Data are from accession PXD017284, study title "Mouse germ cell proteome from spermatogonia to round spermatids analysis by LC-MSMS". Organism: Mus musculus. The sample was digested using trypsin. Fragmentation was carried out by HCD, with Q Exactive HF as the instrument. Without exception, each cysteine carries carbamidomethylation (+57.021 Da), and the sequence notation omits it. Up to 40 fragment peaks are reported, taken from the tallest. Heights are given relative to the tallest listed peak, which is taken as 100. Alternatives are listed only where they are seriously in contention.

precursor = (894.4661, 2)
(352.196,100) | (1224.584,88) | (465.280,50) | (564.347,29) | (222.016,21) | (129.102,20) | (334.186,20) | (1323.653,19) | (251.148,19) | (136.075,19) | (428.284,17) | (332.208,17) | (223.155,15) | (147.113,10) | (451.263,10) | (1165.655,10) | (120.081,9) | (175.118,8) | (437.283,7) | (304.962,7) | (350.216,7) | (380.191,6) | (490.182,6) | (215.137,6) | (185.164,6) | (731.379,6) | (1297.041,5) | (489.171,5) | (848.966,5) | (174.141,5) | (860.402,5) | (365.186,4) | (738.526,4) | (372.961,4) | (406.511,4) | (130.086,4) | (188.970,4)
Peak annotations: 147.113 (y1) | 365.186 (y3) | 1224.584 (y11) | 1323.653 (y12) | 215.137 (b2) | 352.196 (b3) | 465.280 (b4) | 564.347 (b5) | 129.102 (y1-H2O) | 130.086 (y1-NH3) | 334.186 (b3-H2O) | 437.283 (a4) | 223.155 (int(HL-CO)) | 251.148 (int(HL)) | 350.216 (int(HLV)) | 451.263 (int(THLV)) | 120.081 (imm F)
Putative IDs:
#1 ITHLVPGTFSQLESMK, probability 90%
Elemental formula: C80H130N20O24S
Mass error: -6.2 ppm
Backbone bonds with an ion: 6 of 15
From protein: Peroxidasin homolog (Pxdn, Q3UQ28)
Precursor neutral mass: 1786.918 Da
Residues the ladder does not order: I1-T2, P6-E13, S14-M15